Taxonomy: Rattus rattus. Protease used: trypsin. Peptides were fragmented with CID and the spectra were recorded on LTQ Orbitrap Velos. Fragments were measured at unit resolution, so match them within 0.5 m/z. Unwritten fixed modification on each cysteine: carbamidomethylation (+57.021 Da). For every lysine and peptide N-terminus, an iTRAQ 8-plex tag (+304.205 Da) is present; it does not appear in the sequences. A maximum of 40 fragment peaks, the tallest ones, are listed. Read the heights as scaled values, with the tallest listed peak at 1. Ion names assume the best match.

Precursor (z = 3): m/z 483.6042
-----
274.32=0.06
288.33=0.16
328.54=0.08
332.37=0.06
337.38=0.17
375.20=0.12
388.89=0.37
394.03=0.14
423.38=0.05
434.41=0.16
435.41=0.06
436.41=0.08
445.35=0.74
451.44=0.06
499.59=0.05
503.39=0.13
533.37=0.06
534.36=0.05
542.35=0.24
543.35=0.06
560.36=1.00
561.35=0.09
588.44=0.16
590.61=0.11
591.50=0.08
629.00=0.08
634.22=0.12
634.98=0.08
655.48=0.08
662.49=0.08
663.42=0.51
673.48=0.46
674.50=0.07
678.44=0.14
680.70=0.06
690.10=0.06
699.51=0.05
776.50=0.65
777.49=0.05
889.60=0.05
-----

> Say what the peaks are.
274.32 y2 | 375.20 y3 | 503.39 y4 | 560.36 y5 | 673.48 y6 | 337.38 y6^2 | 394.03 y7^2 | 534.36 b2 | 663.42 b3 | 776.50 b4 | 388.89 b4^2 | 889.60 b5 | 445.35 b5^2 | 588.44 b8^2 | 542.35 y5-18 | 655.48 y6-18 | 436.41 b5-18^2 | 629.00 b9-18^2 | 561.35 y5 iso1 | 674.50 y6 iso1 | 777.49 b4 iso1

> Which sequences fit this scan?
DNELIGQTVR - secure, 99%

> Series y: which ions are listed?
y2, y3, y4, y5, y6 and y7.

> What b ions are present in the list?
b2, b3, b4, b5 and b8.

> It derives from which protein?
Transcription elongation factor SPT5 (Supt5h, A0A8I5ZR84, Rattus norvegicus), residues 777 to 786.